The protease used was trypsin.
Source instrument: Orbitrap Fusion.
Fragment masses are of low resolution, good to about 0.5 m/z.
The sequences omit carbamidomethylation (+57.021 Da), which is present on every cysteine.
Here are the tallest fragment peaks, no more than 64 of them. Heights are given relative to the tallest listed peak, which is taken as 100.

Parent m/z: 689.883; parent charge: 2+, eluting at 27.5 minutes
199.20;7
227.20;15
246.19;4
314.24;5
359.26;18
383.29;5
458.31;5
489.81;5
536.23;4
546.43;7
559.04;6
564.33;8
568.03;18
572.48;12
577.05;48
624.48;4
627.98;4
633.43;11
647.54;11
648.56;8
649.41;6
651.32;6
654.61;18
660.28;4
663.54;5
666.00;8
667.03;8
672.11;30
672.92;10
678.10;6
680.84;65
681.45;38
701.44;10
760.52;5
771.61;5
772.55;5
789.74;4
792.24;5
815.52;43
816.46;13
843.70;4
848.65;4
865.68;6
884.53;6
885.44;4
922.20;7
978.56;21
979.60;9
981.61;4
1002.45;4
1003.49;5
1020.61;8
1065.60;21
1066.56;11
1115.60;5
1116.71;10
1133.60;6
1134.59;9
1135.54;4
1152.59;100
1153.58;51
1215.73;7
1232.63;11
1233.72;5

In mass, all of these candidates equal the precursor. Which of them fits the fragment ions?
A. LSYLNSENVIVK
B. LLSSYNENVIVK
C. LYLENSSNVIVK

Select B (LLSSYNENVIVK).

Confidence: very high, 99%
What each peak is: y10 = 1152.59; precursor-H2O++ = 680.84; y10 isotope = 1153.58; y10++ = 577.05; y7 = 815.52; y8 = 978.56; y9 = 1065.60; y10-H2O++ = 568.03; y3 = 359.26; b2 = 227.20; y7 isotope = 816.46; y5 = 572.48; y9 isotope = 1066.56; b11 = 1232.63; y11++ = 633.43; y6 = 701.44; y10-H2O = 1134.59; y8 isotope = 979.60; b5 = 564.33; b9 = 1020.61; b5-H2O = 546.43; a2 = 199.20; b11-NH3 = 1215.73; b10 = 1133.60; b11 isotope = 1233.72; b3 = 314.24; y4 = 458.31; b9-NH3 = 1003.49; y8++ = 489.81; b4-H2O = 383.29; b10-H2O = 1115.60; b9-H2O = 1002.45; y2 = 246.19; a5 = 536.23; b6-H2O = 660.28